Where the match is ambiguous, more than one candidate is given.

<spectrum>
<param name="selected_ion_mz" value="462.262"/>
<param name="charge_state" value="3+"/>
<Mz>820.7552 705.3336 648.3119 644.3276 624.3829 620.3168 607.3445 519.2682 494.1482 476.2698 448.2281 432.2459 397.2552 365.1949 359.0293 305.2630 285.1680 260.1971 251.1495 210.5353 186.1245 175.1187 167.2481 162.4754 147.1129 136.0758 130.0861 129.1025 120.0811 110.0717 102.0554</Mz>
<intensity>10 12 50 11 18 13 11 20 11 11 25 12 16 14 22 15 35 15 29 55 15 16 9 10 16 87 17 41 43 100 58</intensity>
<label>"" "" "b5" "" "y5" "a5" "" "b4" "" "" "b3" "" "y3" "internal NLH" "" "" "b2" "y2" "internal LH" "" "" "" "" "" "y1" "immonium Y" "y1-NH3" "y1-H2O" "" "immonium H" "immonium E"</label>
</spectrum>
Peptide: RQYAEINLHLK - very high
PTMs: none; Calculated mass: 1383.7623 Da; Share of listed intensity explained: 68%; Cleavages seen: 8 of 10; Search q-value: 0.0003; From protein: Ribosome hibernation promoting factor (hpf, P28613); Position in protein: 52-62; Organism: Cupriavidus necator; Precursor neutral mass: 1383.764 Da; Order not shown by the fragments: R1-Q2, N7-L8

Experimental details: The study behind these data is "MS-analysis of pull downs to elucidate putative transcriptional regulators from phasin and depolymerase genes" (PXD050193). The sample material stems from Cupriavidus necator H16. Promoter pull-down assays with crude protein extracts of a Ralstonia eutropha (Cupriavidus necator) H16-derived PHA copolymer-producing strain were used to find putative transcriptional regulators of the phasin gene phaP1 and the depolymerase genes phaZ3 and phaZ5. Extracts came from the growth phase (24 h, basal PHA) and the PHA-accumulation phase (72 h) on canola oil. Experimental condition: strain: Re2058/pCB113 (derived from H16); material: promoter pull-down eluate from crude protein extract; medium: mineral salts medium with canola oil and urea; treatment: promoter DNA pull-down. Protein digestion was performed with trypsin. MS used: Q Exactive HF. Charge deconvolution was applied to those fragments whose charge was readable.